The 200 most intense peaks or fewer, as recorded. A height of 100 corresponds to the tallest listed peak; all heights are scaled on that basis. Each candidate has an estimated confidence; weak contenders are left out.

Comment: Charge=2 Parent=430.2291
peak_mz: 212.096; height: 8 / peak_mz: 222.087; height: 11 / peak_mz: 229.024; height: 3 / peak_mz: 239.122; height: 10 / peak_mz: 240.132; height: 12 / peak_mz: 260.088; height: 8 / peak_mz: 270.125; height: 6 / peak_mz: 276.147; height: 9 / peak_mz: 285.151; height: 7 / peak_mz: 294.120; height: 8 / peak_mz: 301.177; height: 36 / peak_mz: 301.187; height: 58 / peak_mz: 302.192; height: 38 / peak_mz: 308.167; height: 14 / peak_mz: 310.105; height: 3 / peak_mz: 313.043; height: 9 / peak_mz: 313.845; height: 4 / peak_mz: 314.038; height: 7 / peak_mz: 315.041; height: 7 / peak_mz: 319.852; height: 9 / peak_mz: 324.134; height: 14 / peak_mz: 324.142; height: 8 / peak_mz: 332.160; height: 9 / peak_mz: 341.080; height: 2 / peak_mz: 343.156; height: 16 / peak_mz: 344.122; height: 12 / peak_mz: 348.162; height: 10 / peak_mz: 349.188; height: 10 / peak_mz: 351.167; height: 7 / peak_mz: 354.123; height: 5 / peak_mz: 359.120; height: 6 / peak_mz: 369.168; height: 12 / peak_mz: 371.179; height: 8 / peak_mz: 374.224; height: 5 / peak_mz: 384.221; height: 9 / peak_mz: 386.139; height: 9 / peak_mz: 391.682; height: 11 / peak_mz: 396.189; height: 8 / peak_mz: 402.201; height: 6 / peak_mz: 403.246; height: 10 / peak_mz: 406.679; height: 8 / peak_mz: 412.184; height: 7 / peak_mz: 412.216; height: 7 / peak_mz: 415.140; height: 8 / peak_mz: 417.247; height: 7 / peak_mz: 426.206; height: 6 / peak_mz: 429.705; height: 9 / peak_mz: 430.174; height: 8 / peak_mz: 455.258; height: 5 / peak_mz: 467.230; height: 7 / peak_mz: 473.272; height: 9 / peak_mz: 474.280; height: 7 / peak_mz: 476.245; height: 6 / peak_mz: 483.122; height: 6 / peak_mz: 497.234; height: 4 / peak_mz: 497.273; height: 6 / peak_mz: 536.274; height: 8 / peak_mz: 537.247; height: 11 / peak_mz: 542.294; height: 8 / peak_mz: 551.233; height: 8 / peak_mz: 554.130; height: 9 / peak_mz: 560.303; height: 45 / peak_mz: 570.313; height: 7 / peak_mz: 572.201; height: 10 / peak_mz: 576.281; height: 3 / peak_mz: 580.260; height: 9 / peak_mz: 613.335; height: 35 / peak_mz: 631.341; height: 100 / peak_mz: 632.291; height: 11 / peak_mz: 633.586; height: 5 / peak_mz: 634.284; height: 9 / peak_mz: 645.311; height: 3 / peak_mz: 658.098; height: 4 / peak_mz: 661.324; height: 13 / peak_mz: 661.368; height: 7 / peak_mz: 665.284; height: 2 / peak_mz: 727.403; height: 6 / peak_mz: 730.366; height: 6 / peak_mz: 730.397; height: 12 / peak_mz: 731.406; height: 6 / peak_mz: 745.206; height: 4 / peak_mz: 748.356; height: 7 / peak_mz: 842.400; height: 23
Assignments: 301.187 = y3 +PGK | 473.272 = y5 +AT | 560.303 = y6 +S | 631.341 = y7 +A | 384.221 = y4-H2O | 455.258 = y5-H2O | 542.294 = y6-H2O | 613.335 = y7-H2O
Best match: EVASATPGK
Estimated probability: 99%
PTMs: none | Theoretical neutral mass: 858.4447 Da | Precursor error: -1.2 ppm | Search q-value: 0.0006 | Protein: N-succinylglutamate 5-semialdehyde dehydrogenase 2 (astD2, Q9A7W2) | Taxon: Caulobacter vibrioides | Observed mass: 858.444 Da | Stretches of unproven order: E1-V2, A5-T6, P7-K9

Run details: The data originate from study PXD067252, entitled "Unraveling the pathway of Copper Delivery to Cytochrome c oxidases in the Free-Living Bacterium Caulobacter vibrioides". Taxonomy: Caulobacter vibrioides NA1000. Conditions of this sample: strain: NA1000; material: whole cells. Proteins were subjected to digestion with trypsin. MS instrument: timsTOF Pro.